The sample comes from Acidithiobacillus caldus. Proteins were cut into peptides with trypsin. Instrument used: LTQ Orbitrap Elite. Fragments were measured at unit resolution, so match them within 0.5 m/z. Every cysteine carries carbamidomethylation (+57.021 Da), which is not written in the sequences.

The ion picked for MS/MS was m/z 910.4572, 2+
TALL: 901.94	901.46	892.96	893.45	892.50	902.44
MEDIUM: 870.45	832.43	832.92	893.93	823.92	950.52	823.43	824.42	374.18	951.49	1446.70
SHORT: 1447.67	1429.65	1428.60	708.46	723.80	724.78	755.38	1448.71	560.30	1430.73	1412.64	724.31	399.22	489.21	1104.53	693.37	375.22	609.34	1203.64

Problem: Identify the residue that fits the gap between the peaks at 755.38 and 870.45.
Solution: Here the gap is 115.07, a match for aspartate (D) with its residue mass of 115.03.

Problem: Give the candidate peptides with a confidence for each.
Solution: ELREQVDYARADAQR
Chance of being right: 99%
Not ruled out: none close

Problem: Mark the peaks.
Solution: 374.18 y3, 489.21 y4, 560.30 y5, 950.52 y8, 399.22 b3, 755.38 b6, 870.45 b7, 1104.53 b9, 1446.70 b12, 723.80 b12++, 823.43 b14++, 1428.60 b12-H2O, 1429.65 b12-NH3, 901.94 p-H2O++, 375.22 y3 13C, 951.49 y8 13C, 1430.73 b12-NH3 13C, 1447.67 b12 13C